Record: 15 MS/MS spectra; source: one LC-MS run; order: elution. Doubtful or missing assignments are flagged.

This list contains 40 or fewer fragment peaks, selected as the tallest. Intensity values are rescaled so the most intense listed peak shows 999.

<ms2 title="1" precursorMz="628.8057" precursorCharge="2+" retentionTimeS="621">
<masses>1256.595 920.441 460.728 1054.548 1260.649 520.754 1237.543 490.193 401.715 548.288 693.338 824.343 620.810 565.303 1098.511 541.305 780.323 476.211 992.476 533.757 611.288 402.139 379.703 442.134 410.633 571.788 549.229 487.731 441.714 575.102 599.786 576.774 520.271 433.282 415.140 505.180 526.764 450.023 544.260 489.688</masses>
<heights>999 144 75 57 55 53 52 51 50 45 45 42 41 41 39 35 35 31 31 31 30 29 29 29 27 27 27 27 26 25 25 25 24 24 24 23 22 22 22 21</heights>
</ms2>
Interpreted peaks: 433.282 [y4+]; 824.343 [b7+]; 1256.595 [prec+]
Rank 1: DGWVNHDTGKK (confidence 60%); else none of these (confidence 40%)
Observed mass: 1255.597 Da

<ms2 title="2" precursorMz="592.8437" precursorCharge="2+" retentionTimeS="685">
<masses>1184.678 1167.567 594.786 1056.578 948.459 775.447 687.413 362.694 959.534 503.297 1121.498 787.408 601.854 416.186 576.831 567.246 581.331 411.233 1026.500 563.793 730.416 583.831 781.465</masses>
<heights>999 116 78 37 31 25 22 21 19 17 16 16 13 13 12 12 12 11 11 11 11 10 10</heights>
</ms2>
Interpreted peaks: 503.297 [y4+]; 687.413 [y6+ +AI]; 959.534 [y9+ +GQS]; 1056.578 [y10+ +P]; 411.233 [b4+]; 781.465 [b8+]; 583.831 [prec-H2O++]; 1184.678 [prec+]
Rank 1: KPGQSAIVTQR (confidence 90%)
PTMs: none; Bonds covered: 6 of 10; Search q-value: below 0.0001; Observed mass: 1183.673 Da; Residues the ladder does not order: G3-Q4, A6-I7, T9-R11

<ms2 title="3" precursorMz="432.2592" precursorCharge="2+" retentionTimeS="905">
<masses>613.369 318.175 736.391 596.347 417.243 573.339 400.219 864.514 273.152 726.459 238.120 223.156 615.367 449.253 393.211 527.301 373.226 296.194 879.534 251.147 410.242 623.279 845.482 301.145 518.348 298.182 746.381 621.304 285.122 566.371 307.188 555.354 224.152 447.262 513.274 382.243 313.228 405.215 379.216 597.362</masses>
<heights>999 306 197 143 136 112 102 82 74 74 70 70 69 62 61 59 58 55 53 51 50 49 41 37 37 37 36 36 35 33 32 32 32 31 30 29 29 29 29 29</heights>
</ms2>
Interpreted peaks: 318.175 [y3+ +NGK]; 417.243 [y4+ +V]; 613.369 [y6+ +PV]; 307.188 [y6++]; 726.459 [y7+ +L]; 251.147 [b2+ +HL]; 301.145 [y3-NH3+]; 400.219 [y4-NH3+]; 596.347 [y6-NH3+]; 223.156 [a2+]; 296.194 [PVV internal]; 410.242 [PVVN internal]
Rank 1: HLPVVNGK (confidence 98%)
PTMs: none; Bonds covered: 4 of 7; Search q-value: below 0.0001; Observed mass: 862.504 Da; Residues the ladder does not order: P3-V4, N6-K8

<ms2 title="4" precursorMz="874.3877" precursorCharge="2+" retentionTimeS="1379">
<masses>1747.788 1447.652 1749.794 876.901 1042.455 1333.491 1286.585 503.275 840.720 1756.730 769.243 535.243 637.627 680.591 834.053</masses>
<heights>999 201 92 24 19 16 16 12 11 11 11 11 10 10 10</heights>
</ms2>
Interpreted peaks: 1447.652 [y13+]; 535.243 [b4+]; 1747.788 [prec+]
Rank 1: YHPHGDTSVYDAMVR (confidence 60%); else none of these (confidence 40%)
Observed mass: 1746.761 Da

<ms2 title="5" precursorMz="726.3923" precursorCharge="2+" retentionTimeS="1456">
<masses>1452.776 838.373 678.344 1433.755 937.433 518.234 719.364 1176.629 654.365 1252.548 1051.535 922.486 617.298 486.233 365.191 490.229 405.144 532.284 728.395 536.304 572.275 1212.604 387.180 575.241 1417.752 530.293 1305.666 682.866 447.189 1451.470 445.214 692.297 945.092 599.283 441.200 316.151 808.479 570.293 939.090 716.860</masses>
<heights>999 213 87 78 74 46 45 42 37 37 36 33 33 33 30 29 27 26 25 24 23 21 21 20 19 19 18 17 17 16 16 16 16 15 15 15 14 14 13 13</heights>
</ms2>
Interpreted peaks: 536.304 [y4+]; 922.486 [y8+]; 1051.535 [y9+ +E]; 654.365 [y11++ +KK]; 682.866 [y12++ +G]; 530.293 [b5+]; 532.284 [b10++]; 1176.629 [b11+ +L]; 1305.666 [b12+ +E]
Rank 1: SGKKEDSIAFLEK (confidence 90%)
PTMs: none; Bonds covered: 8 of 12; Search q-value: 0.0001; Observed mass: 1450.770 Da; Residues the ladder does not order: D6-A9

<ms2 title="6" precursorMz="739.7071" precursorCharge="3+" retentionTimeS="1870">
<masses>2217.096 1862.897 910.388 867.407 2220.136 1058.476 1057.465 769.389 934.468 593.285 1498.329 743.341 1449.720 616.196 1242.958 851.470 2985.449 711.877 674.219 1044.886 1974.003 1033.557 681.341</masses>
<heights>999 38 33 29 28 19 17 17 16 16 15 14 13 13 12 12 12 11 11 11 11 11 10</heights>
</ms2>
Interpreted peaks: 910.388 [y7+]; 1057.465 [y8+ +F]; 593.285 [y9++ +K]; 867.407 [y14++]; 711.877 [b13++]; 769.389 [b14++ +D]; 851.470 [b9-H2O+]; 2217.096 [prec+]; 1058.476 [y8+ 13C]
Rank 1: GGQIKGNITYKFDDNDYLR (confidence 90%)
PTMs: none; Bonds covered: 6 of 18; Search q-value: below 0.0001; Observed mass: 2216.099 Da; Residues the ladder does not order: G1-K5, G6-Y10, N15-R19

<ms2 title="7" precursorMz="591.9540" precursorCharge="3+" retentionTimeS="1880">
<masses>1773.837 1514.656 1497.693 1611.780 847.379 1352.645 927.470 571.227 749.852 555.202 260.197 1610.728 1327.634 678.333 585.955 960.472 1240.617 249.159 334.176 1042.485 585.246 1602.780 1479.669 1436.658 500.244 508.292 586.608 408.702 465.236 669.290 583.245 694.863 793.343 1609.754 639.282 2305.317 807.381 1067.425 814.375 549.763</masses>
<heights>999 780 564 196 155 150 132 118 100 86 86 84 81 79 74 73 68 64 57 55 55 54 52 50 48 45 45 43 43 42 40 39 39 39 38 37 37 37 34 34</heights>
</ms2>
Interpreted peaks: 260.197 [y2+ +LK]; 814.375 [y8+]; 927.470 [y9+ +I]; 1042.485 [y10+ +D]; 1497.693 [y14+]; 334.176 [b3+ +YLG]; 847.379 [b7+]; 960.472 [b8+ +I]; 1514.656 [b14+]; 1479.669 [y14-H2O+]; 1610.728 [b15-NH3+]; 249.159 [a2+]; 585.955 [prec-H2O+++]; 1773.837 [prec+]
Rank 1: YLGNHFDIHGGGMDLK (confidence 90%)
PTMs: none; Bonds covered: 6 of 15; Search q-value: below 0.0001; Observed mass: 1772.840 Da; Residues the ladder does not order: Y1-L2, N4-F6, H9-D14, L15-K16

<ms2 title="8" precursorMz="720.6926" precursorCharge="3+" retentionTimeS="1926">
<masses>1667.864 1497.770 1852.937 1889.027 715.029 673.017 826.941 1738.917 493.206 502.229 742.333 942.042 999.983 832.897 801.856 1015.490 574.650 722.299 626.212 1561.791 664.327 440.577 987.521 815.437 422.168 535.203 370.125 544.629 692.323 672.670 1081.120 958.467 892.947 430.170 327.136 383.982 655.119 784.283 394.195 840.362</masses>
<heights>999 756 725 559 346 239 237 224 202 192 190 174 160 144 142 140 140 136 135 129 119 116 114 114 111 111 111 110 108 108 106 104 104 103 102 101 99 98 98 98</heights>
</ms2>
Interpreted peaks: 1497.770 [y13+]; 1667.864 [y15+ +GL]; 1738.917 [y16+ +A]; 1852.937 [y17+ +N]; 422.168 [b4+]; 493.206 [b5+ +A]; 999.983 [y18-NH3++]; 715.029 [prec-NH3+++]; 327.136 [YY internal]
Rank 1: GSYNAGLGYYKEESVLPGQK (confidence 60%); else none of these (confidence 40%)
Observed mass: 2159.056 Da

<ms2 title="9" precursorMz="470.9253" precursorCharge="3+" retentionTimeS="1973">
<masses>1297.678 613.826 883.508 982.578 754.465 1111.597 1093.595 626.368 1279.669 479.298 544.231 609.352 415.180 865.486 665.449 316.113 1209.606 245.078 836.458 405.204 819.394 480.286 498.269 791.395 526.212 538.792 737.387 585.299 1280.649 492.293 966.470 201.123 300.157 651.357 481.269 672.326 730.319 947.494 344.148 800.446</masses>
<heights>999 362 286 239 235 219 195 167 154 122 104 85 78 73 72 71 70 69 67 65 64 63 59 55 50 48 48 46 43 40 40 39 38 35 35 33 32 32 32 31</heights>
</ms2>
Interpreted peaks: 479.298 [y4+]; 626.368 [y5+ +F]; 754.465 [y6+ +K]; 883.508 [y7+ +E]; 982.578 [y8+ +V]; 613.826 [y10++ +DE]; 1297.678 [y11+ +A]; 300.157 [b3+ +IAD]; 865.486 [y7-H2O+]; 1093.595 [y9-H2O+]; 1209.606 [y10-NH3+]; 1279.669 [y11-H2O+]; 1280.649 [y11-NH3+]; 245.078 [DE internal]; 316.113 [ADE internal]; 344.148 [DEV internal]
Rank 1: IADEVEKFFGKK (confidence 99%)
PTMs: none; Bonds covered: 8 of 11; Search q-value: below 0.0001; Observed mass: 1409.754 Da; Residues the ladder does not order: F9-K12

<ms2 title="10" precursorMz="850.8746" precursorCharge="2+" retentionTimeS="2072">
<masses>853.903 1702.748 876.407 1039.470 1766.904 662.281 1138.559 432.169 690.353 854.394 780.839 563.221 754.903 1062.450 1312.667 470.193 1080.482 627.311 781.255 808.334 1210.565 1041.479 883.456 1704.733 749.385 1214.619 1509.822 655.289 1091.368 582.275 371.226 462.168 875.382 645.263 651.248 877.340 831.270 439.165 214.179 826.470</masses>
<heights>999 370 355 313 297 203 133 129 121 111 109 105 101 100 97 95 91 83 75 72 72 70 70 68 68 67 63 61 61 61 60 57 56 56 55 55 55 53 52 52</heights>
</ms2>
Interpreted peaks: 690.353 [y5+]; 876.407 [y7+ +GE]; 1039.470 [y8+ +Y]; 1138.559 [y9+ +V]; 432.169 [b4+]; 563.221 [b5+ +M]; 662.281 [b6+ +V]; 371.226 [y3-H2O+]; 645.263 [b6-NH3+]; 808.334 [b7-NH3+]; 462.168 [SNEM internal]
Rank 1: TSNEMVYGEDWEIK (confidence 90%)
PTMs: none; Bonds covered: 5 of 13; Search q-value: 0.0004; Observed mass: 1699.735 Da; Residues the ladder does not order: T1-E4, G8-E9, D10-K14

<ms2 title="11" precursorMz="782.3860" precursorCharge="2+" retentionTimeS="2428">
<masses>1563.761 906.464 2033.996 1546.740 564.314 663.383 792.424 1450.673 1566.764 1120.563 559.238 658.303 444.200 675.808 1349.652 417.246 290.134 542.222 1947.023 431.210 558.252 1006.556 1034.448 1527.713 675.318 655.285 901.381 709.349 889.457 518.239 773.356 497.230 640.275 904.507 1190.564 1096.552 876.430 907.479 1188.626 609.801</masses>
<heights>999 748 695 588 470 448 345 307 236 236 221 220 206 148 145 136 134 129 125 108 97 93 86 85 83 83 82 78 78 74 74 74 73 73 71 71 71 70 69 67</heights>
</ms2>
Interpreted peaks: 417.246 [y3+ +ELR]; 564.314 [y4+ +F]; 663.383 [y5+ +V]; 792.424 [y6+ +E]; 906.464 [y7+ +N]; 1120.563 [y9+ +DV]; 675.318 [y11++ +ND]; 1450.673 [y12+ +T]; 559.238 [b5+]; 658.303 [b6+ +V]; 901.381 [b8+ +NE]; 1563.761 [prec+]
Rank 1: ITNDDVNEVFELR (confidence 99%)
PTMs: none; Bonds covered: 9 of 12; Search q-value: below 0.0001; Observed mass: 1562.757 Da; Residues the ladder does not order: N3-D4, E11-R13

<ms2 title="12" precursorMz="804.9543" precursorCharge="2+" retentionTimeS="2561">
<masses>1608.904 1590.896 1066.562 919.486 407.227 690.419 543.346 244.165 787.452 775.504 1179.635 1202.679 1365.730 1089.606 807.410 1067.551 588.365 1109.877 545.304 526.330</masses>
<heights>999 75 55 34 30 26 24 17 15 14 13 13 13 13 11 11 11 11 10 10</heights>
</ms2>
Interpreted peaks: 244.165 [y2+ +PK]; 407.227 [y3+ +Y]; 919.486 [y8+]; 1066.562 [y9+ +F]; 1179.635 [y10+ +I]; 543.346 [b5+]; 690.419 [b6+ +F]; 1089.606 [b10+]; 545.304 [b10++]; 1202.679 [b11+ +I]; 1365.730 [b12+ +Y]; 526.330 [b5-NH3+]; 1608.904 [prec+]
Rank 1: KSTLIFLGDNIYPK (confidence 45%); else KSTLLFLGDNIYPK (confidence 45%)
Observed mass: 1607.894 Da

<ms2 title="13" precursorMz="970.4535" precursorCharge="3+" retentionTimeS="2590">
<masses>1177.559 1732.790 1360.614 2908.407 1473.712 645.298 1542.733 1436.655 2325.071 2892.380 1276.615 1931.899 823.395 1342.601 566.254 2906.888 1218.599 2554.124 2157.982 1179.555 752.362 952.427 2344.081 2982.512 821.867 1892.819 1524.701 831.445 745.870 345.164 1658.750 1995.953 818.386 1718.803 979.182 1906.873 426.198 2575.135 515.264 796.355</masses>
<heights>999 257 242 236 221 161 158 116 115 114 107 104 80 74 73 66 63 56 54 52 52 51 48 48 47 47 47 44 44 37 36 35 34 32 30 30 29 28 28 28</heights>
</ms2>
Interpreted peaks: 566.254 [y5+]; 752.362 [y7+ +SV]; 823.395 [y8+ +A]; 952.427 [y9+ +E]; 1177.559 [y11+ +PQ]; 1276.615 [y12+ +V]; 1436.655 [y13+ +C[Carbamidomethyl]]; 645.298 [b12++]; 1360.614 [b13+ +A]; 1473.712 [b14+ +L]; 1732.790 [b16+ +C[Carbamidomethyl]V]; 2157.982 [b20+]; 2344.081 [b22+ +SV]; 2575.135 [b24+ +AC[Carbamidomethyl]]; 1342.601 [b13-H2O+]; 426.198 [PQEA internal]
Rank 1: SIFSEHFPSDAAALC[Carbamidomethyl]VPQEASVAC[Carbamidomethyl]STK (confidence 90%)
PTMs: carbamidomethylation on C15 and carbamidomethylation on C24; Bonds covered: 10 of 26; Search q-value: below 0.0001; Observed mass: 2908.339 Da; Residues the ladder does not order: S1-A12, P17-Q18, S21-V22, A23-C24, S25-K27

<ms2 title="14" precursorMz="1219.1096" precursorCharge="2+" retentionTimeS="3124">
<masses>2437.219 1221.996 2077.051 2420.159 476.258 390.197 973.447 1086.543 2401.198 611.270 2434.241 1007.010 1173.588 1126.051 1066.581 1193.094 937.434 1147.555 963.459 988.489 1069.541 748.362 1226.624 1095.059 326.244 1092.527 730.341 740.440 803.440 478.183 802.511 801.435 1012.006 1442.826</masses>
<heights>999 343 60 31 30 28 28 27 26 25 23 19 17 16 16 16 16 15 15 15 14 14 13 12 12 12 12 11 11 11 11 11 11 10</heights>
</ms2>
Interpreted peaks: 390.197 [y3+ +ENK]; 973.447 [y8+]; 1086.543 [y9+ +I]; 1095.059 [y20++]; 476.258 [b4+]; 1069.541 [y9-NH3+]; 748.362 [b7-NH3+]; 2437.219 [prec+]
Rank 1: FTLNSTTSTGEIVISYLGYENK (confidence 60%); else none of these (confidence 40%)
Observed mass: 2436.205 Da

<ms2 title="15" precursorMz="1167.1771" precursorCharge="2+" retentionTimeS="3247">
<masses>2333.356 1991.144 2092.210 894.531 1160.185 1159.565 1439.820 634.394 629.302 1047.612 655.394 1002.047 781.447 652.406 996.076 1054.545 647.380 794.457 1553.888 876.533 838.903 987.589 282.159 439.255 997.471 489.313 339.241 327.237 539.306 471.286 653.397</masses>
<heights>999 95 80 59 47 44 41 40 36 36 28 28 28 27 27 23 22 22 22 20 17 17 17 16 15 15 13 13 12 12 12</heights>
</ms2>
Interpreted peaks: 647.380 [y6+]; 987.589 [y9+ +QIV]; 1439.820 [y13+]; 1991.144 [y18+]; 996.076 [y18++]; 2092.210 [y19+ +T]; 652.406 [b6+]; 781.447 [b7+ +E]; 894.531 [b8+ +I]; 471.286 [y4-H2O+]; 634.394 [b6-H2O+]; 876.533 [b8-H2O+]; 2333.356 [prec+]; 439.255 [PVLE internal]
Rank 1: LQTPVLEIPQNIQIVSAQTLK (confidence 90%)
PTMs: none; Bonds covered: 7 of 20; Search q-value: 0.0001; Observed mass: 2332.340 Da; Residues the ladder does not order: L1-Q2, P4-L6, P9-I12, Q13-V15, S16-K21

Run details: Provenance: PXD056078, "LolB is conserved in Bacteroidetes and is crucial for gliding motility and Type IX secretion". Origin (species): Flavobacterium johnsoniae. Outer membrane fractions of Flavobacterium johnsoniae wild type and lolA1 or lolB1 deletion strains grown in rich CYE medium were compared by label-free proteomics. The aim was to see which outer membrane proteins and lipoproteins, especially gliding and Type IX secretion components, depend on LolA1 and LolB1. Proteolytic enzyme: trypsin. For these measurements the instrument was timsTOF Pro.